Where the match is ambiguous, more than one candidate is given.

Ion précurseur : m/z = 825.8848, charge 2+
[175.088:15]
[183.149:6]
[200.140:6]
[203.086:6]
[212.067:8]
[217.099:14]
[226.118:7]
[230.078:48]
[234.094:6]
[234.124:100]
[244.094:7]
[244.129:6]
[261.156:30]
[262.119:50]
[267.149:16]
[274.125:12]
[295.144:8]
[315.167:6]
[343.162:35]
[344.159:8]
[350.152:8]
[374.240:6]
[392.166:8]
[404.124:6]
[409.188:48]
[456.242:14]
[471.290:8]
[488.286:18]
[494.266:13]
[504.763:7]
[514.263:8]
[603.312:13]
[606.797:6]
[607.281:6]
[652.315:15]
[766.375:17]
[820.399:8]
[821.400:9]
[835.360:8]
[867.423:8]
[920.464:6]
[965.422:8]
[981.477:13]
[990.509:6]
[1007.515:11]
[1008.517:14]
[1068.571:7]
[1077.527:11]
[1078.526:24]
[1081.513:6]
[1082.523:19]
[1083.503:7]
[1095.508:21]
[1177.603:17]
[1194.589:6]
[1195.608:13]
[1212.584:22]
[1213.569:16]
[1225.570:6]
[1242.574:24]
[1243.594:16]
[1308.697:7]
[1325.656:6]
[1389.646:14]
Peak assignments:
- internal-DN, 230.078
- a2, 234.124
- y2-NH3, 244.129
- y2, 261.156
- b2, 262.119
- internal-FF-CO, 267.149
- internal-FF, 295.144
- internal-DNI, 343.162
- y3, 374.240
- b3-NH3, 392.166
- b3, 409.188
- y4, 488.286
- y5, 603.312
- y6, 766.375
- y7, 867.423
- y9, 1095.508
- y10, 1242.574
- y11, 1389.646
Match: NFFFNNTYDNINK (confidence 0.99)
PTMs: none | Monoisotopic mass: 1649.7474 Da | Mass error: +4.6 ppm | Share of listed intensity explained: 51% | Neutral mass: 1649.755 Da

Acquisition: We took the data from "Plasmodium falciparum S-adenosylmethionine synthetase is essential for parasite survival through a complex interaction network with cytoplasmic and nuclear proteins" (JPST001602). Conditions of this sample: organism: Plasmodium falciparum; strain: NF54; extract: streptavidin pull-down of biotinylated proteins; method: nanoLC-MS/MS Orbitrap Exploris 480 DDA positive mode. Proteolytic enzyme: trypsin. The peptide ions were fragmented by HCD.